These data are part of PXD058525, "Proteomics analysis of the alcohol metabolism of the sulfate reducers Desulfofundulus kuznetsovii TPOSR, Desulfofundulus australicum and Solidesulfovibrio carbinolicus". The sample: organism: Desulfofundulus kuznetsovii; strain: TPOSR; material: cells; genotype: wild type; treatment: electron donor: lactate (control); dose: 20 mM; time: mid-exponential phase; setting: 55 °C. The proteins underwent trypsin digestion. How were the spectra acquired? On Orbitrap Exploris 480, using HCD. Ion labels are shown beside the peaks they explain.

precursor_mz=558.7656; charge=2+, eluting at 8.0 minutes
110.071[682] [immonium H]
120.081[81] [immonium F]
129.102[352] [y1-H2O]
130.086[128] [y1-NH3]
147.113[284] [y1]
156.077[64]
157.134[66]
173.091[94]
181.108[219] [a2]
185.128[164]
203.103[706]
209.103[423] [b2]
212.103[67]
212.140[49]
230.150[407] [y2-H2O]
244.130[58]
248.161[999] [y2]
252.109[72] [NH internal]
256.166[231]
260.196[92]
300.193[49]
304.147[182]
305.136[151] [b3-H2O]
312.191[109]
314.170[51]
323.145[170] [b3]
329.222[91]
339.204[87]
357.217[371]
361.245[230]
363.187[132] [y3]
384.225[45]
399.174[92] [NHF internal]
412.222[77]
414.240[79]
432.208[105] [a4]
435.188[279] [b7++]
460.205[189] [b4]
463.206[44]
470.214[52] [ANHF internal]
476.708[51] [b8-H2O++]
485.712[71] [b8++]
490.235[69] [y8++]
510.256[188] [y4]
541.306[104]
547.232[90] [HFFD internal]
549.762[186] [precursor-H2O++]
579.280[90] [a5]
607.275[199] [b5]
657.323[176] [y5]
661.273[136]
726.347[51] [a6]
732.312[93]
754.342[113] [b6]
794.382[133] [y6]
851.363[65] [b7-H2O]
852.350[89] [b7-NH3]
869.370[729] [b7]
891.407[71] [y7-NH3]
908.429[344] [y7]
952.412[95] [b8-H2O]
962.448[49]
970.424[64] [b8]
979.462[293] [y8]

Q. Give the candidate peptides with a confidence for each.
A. HANHFFDTK
Estimated confidence: 99%

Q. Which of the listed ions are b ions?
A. b2, b3, b4, b5, b6, b7 and b8.

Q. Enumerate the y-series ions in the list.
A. y1, y2, y3, y4, y5, y6, y7 and y8.

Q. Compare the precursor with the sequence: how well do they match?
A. The theoretical m/z is 558.7647, which gives an error of +1.6 ppm.

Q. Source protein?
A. Pyruvate kinase C-terminal domain-containing protein (SAMN02745218_02195, A0A1M5BGC8, Desulfofundulus australicus), residues 162 to 170; number of other genes with the same peptide: 2.